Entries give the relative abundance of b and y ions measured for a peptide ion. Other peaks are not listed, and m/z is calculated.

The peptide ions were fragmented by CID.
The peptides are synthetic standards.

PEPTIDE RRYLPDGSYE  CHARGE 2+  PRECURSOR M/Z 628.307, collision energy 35
311.124 3 y2
343.708 3 b5++
401.222 100 b6++
473.249 3 b8++
554.780 8 b9++
589.357 3 b4
667.257 6 y6
780.341 2 y7
801.437 2 b6

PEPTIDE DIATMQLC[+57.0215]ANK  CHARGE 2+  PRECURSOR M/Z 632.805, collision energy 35
229.118 29 b2
261.156 18 y2
300.155 24 b3
332.193 26 y3
401.203 33 b4
432.707 6 y7++
483.231 7 y8++
492.223 95 y4
518.749 100 y9++
532.244 22 b5
575.291 5 y10++
605.308 58 y5
660.302 32 b6
733.366 78 y6
773.386 87 b7
864.407 70 y7
933.417 39 b8
965.454 79 y8
1004.454 37 b9
1036.491 93 y9
1118.497 27 b10

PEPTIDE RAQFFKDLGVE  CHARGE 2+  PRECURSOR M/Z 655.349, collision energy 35
228.146 5 b2
247.129 8 y2
304.150 5 y3
325.674 3 b5++
356.204 34 b3
389.722 2 b6++
417.234 14 y4
447.235 42 b7++
503.272 100 b4
532.261 20 y5
541.779 10 y9++
577.298 8 y10++
581.822 88 b10++
650.341 29 b5
660.356 17 y6
778.436 93 b6
807.425 27 y7
893.463 76 b7
954.493 5 y8
1006.547 31 b8
1063.568 24 b9
1082.552 3 y9
1153.589 3 y10
1162.637 2 b10

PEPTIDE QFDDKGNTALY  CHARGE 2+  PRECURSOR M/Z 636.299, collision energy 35
182.081 7 y1
276.134 4 b2
295.165 33 y2
366.202 4 y3
391.161 1 b3
453.701 6 b8++
467.250 5 y4
489.220 24 b9++
506.188 7 b4
545.762 100 b10++
572.269 2 y10++
581.293 1 y5
766.409 3 y7
805.348 3 b7
881.436 3 y8
906.395 4 b8
977.432 25 b9
996.463 13 y9
1090.516 9 b10